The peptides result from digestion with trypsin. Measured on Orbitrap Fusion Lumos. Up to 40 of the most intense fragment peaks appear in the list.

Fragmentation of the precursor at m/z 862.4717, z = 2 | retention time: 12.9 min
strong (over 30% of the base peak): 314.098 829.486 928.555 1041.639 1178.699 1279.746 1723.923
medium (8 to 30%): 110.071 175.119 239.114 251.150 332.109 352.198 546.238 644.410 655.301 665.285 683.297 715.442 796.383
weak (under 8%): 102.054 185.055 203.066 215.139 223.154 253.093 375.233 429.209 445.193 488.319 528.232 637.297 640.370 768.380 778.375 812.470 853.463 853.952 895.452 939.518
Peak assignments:
mz,ion
928.555,y9
1041.639,y10
1723.923,precursor
1178.699,y11
829.486,y8
1279.746,y12
314.098,b3-H2O
332.109,b3
683.297,b6
110.071,H immonium
796.383,b7
715.442,y7
665.285,b6-H2O
644.410,y6
239.114,internal-TH
352.198,internal-ITH
175.119,y1
546.238,b5
655.301,a6
251.150,internal-HL
203.066,b2
640.370,y12 2+
895.452,b8
215.139,internal-IT
445.193,b4
853.952,precursor-NH3 2+
102.054,E immonium
853.463,precursor-H2O 2+
223.154,internal-HL-CO
185.055,b2-H2O
375.233,y3
812.470,y8-NH3
528.232,b5-H2O
488.319,y4
778.375,b7-H2O
Proposed peptide: DSEITHLVNAGVLTVR
Match confidence: confident
PTMs: none; Chemical formula: C74H126N22O25; Precursor mass error: +1.4 ppm; Share of listed intensity explained: 97%; Cleavages seen: 12 of 15; Order not fixed by the main ion series: D1-S2, G11-V12, T14-V15